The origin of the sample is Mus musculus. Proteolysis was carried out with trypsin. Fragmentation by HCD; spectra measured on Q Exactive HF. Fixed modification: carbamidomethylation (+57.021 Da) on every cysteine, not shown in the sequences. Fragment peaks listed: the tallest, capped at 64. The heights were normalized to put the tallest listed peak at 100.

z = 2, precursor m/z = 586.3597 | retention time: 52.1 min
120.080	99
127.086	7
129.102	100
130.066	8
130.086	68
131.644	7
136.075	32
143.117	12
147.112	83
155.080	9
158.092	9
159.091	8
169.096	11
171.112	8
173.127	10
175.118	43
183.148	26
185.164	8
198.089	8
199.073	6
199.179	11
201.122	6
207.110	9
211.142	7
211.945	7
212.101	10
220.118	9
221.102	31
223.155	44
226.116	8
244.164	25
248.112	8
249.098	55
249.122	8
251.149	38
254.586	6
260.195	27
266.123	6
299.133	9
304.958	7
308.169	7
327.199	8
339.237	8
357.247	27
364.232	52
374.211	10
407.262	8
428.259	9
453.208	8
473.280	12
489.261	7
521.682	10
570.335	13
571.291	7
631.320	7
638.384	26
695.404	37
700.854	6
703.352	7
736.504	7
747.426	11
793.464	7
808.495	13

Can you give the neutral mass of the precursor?
1170.705 Da, obtained as 2 × (m/z − 1.00728).

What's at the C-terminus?
K, that is, lysine.

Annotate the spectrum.
147.11 y1; 260.20 y2; 357.25 y3; 638.38 y6; 695.40 y7; 808.50 y8; 473.28 y9++; 364.23 b3; 129.10 y1-H2O; 130.09 y1-NH3; 339.24 y3-H2O; 199.18 a2; 308.17 internal HLG

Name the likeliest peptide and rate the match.
1. LLHLGPPSPLK: 0.99

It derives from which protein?
Securin (Pttg1, Q9CQJ7), residues 155 to 165.

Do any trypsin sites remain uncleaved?
None present.

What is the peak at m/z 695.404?
The ion y7 gives the peak at m/z 695.404; it corresponds to the last 7 residues (GPPSPLK), charge 1+.

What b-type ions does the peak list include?
b3.